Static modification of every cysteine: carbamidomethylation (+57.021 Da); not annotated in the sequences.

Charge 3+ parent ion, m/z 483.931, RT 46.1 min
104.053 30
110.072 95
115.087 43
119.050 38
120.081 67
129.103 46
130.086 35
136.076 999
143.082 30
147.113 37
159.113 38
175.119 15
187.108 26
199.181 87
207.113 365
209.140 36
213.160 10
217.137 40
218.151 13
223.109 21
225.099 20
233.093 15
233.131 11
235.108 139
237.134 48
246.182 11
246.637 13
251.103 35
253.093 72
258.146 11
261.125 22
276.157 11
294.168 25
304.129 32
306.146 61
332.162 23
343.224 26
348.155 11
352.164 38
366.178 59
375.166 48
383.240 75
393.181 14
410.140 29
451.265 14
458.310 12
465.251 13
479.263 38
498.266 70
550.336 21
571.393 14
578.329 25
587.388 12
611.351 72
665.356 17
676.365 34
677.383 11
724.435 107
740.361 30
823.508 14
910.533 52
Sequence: AYAAYSVLIDHVK (0.99)
Chemical formula: C68H104N16O19
Monoisotopic mass: 1448.7664 Da
Explained intensity: 78%
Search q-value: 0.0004
Protein: TPR protein (TPE_2785, S5ZRD0)
Protein positions: 77-89
Observed mass: 1448.771 Da
Peak identities:
110.072,imm. H
115.087,int. AA-28
129.103,y1-18
130.086,y1-17
136.076,imm. Y
143.082,int. AA
147.113,y1
159.113,int. SV-28
187.108,int. SV
207.113,a2
209.140,int. HV-28
213.160,int. VL
223.109,int. YS-28
225.099,int. DH-28
233.093,int. YS-18
235.108,b2
237.134,int. HV
246.182,y2
251.103,int. YS
253.093,int. DH
306.146,b3
352.164,int. DHV
366.178,int. IDH
383.240,y3
479.263,int. LIDH
498.266,y4
611.351,y5
724.435,y6
823.508,y7
910.533,y8

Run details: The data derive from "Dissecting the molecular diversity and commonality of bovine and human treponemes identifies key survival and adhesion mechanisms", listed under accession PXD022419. Recorded for this sample: organism: Treponema pedis; material: cell pellet. The protease used was trypsin. Analysis was carried out on Q Exactive.